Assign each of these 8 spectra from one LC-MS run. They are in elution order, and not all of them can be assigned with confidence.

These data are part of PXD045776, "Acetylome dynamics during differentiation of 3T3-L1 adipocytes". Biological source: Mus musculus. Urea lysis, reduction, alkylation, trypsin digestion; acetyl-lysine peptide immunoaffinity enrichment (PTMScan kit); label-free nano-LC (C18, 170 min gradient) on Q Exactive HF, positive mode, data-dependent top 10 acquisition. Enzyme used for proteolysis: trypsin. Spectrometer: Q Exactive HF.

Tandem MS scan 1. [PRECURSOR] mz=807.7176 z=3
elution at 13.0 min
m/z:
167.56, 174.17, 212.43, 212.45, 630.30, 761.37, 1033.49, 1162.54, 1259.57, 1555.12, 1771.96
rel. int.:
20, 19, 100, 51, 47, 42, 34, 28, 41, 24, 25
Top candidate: KKEESTAASETPEGSQGDSK(ac)NAK
Match probability: 0.55
Alternative assignments: none in contention
What each peak is: y_7 761.37; y_10 1033.49; y_12 1259.57; y_12^2 630.30; b_11 1162.54

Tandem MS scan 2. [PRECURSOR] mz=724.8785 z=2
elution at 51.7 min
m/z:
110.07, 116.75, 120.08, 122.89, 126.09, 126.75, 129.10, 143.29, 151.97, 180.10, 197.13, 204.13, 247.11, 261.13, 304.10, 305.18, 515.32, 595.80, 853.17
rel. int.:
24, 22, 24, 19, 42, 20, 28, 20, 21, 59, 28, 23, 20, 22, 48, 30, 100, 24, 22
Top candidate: IM(ox)EK(ac)C(cam)TLPLTGK
Match probability: 0.90
Alternative assignments: none in contention
Source protein: Succinyl-CoA:3-ketoacid coenzyme A transferase 1, mitochondrial (Oxct1, Q9D0K2); Location: 452-463; Order taken from the database: I1-M2, E3-L7, P8-L9, G11-K12
What each peak is: y_2 204.13; y_3 305.18; y_5 515.32; b_2 261.13; y_1-H2O 129.10; b_2-CH4SO 197.13; imm K(ac)-NH3 126.09

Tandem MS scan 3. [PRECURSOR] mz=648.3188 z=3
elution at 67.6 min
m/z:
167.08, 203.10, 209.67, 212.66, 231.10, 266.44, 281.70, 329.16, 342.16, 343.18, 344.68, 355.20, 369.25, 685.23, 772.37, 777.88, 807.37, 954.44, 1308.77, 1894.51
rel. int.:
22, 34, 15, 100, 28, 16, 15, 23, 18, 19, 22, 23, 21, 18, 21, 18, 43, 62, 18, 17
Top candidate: TESTVK(ac)TTVFSC(cam)NLGEK
Match probability: 0.90
Alternative assignments: none in contention
Source protein: Fatty acid-binding protein 5 (Fabp5, Q05816); Location: 56-72; Order taken from the database: T1-E2, S3-K6, T7-V9, S11-K17
What each peak is: y_7 807.37; y_8 954.44; b_2 231.10; b_6^2 344.68; b_7-NH3 772.37; a_2 203.10

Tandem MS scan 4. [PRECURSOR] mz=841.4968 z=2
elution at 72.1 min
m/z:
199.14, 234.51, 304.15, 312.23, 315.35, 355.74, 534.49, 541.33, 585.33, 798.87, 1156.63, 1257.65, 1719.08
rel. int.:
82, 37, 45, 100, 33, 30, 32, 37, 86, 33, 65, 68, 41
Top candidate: VVLITSGGTK(ac)VPLEAR
Match probability: 0.90
Alternative assignments: none in contention
Source protein: Phosphopantothenate--cysteine ligase (Ppcs, Q8VDG5); Location: 37-52; Order taken from the database: I4-T5, S6-V11, P12-R16
What each peak is: y_5 585.33; y_11 1156.63; b_2 199.14; b_3 312.23

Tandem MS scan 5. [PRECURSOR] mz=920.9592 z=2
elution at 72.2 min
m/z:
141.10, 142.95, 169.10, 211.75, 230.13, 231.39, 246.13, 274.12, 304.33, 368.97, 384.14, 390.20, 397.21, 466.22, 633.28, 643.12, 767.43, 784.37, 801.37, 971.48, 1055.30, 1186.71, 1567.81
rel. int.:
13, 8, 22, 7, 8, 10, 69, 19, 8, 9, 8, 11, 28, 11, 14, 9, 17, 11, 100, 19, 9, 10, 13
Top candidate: C(cam)IPALDSLK(ac)PANEDQK
Match probability: 0.90
Alternative assignments: none in contention
Source protein: 60 kDa heat shock protein, mitochondrial (Hspd1, P63038); Location: 447-462; Order taken from the database: C1-I2, P3-L8, P10-A11, N12-E13, D14-K16
What each peak is: y_3 390.20; y_5 633.28; y_7 801.37; y_8 971.48; y_14 1567.81; b_2 274.12; a_2 246.13; PA-CO internal 141.10; PA internal 169.10; PALD internal 397.21

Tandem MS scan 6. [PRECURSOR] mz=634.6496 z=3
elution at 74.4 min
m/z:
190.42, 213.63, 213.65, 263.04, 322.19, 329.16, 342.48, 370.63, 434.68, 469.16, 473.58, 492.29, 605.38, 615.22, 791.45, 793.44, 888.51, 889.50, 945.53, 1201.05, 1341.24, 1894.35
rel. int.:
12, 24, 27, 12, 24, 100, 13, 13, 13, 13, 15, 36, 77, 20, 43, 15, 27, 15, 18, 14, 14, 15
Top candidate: C(cam)TTDHISAAGPWLK(ac)FR
Match probability: 0.90
Alternative assignments: none in contention
Source protein: Aconitate hydratase, mitochondrial (Aco2, Q99KI0); Location: 592-607; Order taken from the database: C1-H5, I6-A9, G10-P11, F15-R16
What each peak is: y_2 322.19; y_3 492.29; y_4 605.38; y_5 791.45; y_7 945.53; b_5 615.22; b_8-H2O^2 434.68

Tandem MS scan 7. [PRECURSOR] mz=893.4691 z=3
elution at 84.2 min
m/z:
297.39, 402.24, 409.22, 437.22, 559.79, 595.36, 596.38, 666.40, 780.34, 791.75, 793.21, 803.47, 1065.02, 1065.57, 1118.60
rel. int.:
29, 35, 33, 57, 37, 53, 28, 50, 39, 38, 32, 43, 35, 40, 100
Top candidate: AVEHLDDLPGALSELSDLHAHK(ac)LR
Match probability: 0.90
Alternative assignments: none in contention
Source protein: Hemoglobin subunit alpha (HBA, P01966); Location: 70-93; Order taken from the database: A1-H4, L5-D7, L8-L15, S16-L18, H21-R24
What each peak is: y_4 595.36; y_5 666.40; y_6 803.47; y_6^2 402.24; y_9 1118.60; b_4 437.22; b_7 780.34

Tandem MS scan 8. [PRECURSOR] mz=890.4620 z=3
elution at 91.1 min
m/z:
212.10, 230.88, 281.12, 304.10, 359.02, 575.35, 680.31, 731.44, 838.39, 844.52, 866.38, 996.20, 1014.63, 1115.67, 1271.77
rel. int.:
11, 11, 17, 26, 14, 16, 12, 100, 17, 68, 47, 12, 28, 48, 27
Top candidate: GVHAEEGWPNSAYGVTK(ac)IGVTVLSR
Match probability: 0.90
Alternative assignments: none in contention
Source protein: Carbonyl reductase [NADPH] 1 (Cbr1, P48758); Location: 182-206; Order taken from the database: G1-G7, P9-Y13, G14-V15, G19-V20, T21-R25
What each peak is: y_5 575.35; y_7 731.44; y_8 844.52; y_9 1014.63; y_10 1115.67; y_12 1271.77; b_7 680.31; b_8 866.38; a_8 838.39; PN internal 212.10